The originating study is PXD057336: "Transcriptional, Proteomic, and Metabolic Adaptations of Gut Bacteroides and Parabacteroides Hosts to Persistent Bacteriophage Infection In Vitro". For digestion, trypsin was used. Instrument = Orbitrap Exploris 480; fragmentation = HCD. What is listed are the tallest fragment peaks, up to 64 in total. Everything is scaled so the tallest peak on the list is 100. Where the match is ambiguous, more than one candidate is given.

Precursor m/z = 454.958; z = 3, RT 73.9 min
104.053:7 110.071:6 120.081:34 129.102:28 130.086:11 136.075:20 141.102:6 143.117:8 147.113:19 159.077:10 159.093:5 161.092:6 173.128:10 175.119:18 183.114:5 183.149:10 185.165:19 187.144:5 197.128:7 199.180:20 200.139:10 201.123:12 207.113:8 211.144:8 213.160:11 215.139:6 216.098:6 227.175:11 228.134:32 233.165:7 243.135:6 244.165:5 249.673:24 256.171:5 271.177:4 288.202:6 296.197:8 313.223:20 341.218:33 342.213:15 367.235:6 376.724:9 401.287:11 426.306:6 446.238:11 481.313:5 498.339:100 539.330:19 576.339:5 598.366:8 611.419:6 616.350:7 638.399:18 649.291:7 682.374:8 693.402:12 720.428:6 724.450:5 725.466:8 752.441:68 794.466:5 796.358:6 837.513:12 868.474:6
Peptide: TARPLVNIPILR
Assignment confidence: 99%
PTMs: none
Formula: C62H111N19O15
Matched intensity: 36%
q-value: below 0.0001
Precursor neutral mass: 1361.852 Da
Fragment assignments: {"175.119": "y(1)", "288.202": "y(2)", "401.287": "y(3)", "498.339": "y(4)", "249.673": "y(4)++", "611.419": "y(5)", "725.466": "y(6)", "539.330": "b(5)", "638.399": "b(6)", "752.441": "b(7)", "376.724": "b(7)++", "271.177": "y(2)-NH3", "481.313": "y(4)-NH3", "724.450": "a(7)"}